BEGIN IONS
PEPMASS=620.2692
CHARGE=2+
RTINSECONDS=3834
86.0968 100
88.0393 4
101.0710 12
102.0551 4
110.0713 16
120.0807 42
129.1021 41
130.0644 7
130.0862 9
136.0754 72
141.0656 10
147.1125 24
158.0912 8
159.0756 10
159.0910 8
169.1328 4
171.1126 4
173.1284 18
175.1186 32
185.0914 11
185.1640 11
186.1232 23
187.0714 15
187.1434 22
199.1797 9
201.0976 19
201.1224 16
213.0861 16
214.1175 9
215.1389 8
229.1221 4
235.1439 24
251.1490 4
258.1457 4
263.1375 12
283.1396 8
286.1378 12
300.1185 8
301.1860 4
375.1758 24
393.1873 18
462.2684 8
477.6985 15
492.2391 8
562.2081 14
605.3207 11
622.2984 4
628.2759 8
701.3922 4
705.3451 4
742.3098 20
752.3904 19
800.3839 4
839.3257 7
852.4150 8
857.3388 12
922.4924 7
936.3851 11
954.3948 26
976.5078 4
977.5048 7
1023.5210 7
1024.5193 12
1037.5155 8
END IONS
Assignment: ADVPDSFDW(diox)R, 0.90
Calculated mass: 1238.5204 Da
Precursor mass error: +2.8 ppm
Explained intensity: 30%
Backbone bonds with an ion: 6 of 9
Source protein: Uncharacterized protein (100119862, A0A7M7GAV4)
Protein positions: 332-341
Assignments: Imm-F = 120.08, y1 = 175.12, y7 = 954.39, y2-H2O = 375.18, y5 = 742.31, y2 = 393.19, b2 = 187.07, y7++ = 477.70, y6 = 857.34, b3 = 286.14, y7-H2O = 936.39, a2 = 159.08, internal-PDS = 300.12, Imm-W = 159.09, y1-NH3 = 158.09, y6-H2O = 839.33, a3 = 258.15, Imm-D = 88.04

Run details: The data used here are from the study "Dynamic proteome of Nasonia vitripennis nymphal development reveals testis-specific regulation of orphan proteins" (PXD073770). The specimen is from Nasonia vitripennis. Protease: trypsin. Acquisition was done on Q Exactive HF.